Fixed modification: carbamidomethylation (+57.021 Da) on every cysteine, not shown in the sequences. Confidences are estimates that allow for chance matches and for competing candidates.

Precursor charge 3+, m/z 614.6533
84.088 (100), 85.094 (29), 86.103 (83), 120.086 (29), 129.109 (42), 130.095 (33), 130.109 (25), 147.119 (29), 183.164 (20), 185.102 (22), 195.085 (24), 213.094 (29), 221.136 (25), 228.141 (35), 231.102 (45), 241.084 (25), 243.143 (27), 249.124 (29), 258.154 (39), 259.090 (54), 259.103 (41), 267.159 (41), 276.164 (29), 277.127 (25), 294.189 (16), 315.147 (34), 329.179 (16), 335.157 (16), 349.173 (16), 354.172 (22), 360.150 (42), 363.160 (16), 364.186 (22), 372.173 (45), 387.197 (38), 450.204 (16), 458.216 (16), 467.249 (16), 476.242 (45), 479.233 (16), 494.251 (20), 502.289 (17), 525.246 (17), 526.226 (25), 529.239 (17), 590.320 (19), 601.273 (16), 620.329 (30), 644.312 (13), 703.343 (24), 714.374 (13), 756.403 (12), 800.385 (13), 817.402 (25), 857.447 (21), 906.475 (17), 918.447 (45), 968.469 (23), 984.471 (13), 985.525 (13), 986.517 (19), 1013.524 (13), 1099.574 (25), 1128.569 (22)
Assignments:
276.164 y2 +EK
476.242 y4 +AE
703.343 y6 +LN
817.402 y7 +N
918.447 y8 +T
1128.569 y10 +PL
259.090 b2 +EE
372.173 b3 +I
714.374 b6 +LQT
258.154 y2-H2O
387.197 y3-H2O
458.216 y4-H2O
800.385 y7-NH3
1013.524 y9-H2O
241.084 b2-H2O
354.172 b3-H2O
467.249 b4-H2O
906.475 b8-H2O
231.102 a2
329.179 internal LTN
Suggested sequence: EEILQTPLTNLNAEEK (confident, 99%)
Calculated mass: 1840.9418 Da; Matched intensity: 32%; From protein: Arginine--tRNA ligase (argS, A0ABD7CB66); Position in protein: 442-457; Species: Helicobacter pylori; Observed mass: 1840.938 Da; Stretches of unproven order: L4-T6, P7-L8, L11-N12, A13-E14, E15-K16

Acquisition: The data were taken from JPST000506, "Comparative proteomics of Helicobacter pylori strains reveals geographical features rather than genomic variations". The sample: organism: Helicobacter pylori. Digestion: trypsin.